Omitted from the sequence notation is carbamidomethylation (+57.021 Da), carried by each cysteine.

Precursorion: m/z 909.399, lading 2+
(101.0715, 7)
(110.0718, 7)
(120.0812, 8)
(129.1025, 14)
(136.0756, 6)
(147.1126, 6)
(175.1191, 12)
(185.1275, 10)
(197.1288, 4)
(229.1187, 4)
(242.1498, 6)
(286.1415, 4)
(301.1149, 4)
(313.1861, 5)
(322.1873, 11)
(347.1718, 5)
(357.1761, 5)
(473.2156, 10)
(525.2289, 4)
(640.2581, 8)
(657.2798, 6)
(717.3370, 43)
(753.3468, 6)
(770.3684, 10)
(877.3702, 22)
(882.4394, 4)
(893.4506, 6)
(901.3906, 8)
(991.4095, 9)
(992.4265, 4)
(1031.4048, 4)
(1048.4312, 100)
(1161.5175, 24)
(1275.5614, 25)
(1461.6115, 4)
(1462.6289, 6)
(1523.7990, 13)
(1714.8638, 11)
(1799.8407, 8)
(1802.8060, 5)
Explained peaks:
ion	m/z
y1	185.1275
y2	313.1861
y3	473.2156
y5	717.3370
y6	877.3702
y7	991.4095
y8	1048.4312
y9	1161.5175
y10	1275.5614
y12	1461.6115
b3	242.1498
b4	357.1761
b7	657.2798
b8	770.3684
y8-NH3	1031.4048
b6-H2O	525.2289
b7-NH3	640.2581
b8-NH3	753.3468
a2	101.0715
int. LD	229.1187
int. GLD	286.1415
int. GEN	301.1149
imm. F	120.0812
Best hit: AGLDGENIGNCPFCQR(+10.01) - firm, 99%
Calculated monoisotopic mass: 1816.7860 Da | Intensity explained: 72% | Cleavages seen: 11 of 15 | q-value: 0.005 | Measured neutral mass: 1816.783 Da

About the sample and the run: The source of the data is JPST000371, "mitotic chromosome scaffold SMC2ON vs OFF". The biological source of the sample is Gallus gallus. The sample: material: mitotic chromosome scaffold; silac mix: SMC2 on versus SMC2 off. Proteins were subjected to digestion with trypsin. Instrument used: LTQ Orbitrap Velos.